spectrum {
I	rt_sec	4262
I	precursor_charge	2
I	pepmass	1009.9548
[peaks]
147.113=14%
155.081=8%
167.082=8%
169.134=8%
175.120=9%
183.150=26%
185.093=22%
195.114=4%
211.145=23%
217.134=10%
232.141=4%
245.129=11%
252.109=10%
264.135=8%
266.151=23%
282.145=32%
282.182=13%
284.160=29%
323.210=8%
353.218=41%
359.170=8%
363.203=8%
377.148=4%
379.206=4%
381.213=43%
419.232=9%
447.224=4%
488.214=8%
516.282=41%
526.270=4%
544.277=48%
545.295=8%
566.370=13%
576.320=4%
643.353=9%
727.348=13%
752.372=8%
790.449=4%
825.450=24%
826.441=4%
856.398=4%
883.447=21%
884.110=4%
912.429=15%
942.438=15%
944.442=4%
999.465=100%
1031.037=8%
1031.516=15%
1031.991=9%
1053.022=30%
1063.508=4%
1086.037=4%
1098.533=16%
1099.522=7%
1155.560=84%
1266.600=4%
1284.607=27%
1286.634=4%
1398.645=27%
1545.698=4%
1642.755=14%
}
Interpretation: FNDPFNEGVGSQNSFFGR (near certain)
Modified residues: none
Calculated monoisotopic mass: 2017.8919 Da
Mass error: +1.6 ppm
Matched intensity: 34%
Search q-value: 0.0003
Order not shown by the fragments: F1-D3, S11-Q12, N13-S14
Labelled peaks: 175.120 is y1; 232.141 is y2; 379.206 is y3; 526.270 is y4; 727.348 is y6; 942.438 is y8; 999.465 is y9; 1098.533 is y10; 1155.560 is y11; 1284.607 is y12; 1398.645 is y13; 1545.698 is y14; 1642.755 is y15; 377.148 is b3; 1266.600 is y12-H2O; 359.170 is internal PFN; 488.214 is internal PFNE

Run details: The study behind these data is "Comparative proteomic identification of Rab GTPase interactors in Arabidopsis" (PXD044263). Biological source: Arabidopsis thaliana. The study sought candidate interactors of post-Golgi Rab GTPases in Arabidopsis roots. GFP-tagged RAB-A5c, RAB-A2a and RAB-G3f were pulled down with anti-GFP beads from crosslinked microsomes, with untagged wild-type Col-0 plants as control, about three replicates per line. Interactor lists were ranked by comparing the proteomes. enzyme=trypsin. Acquired on Q Exactive.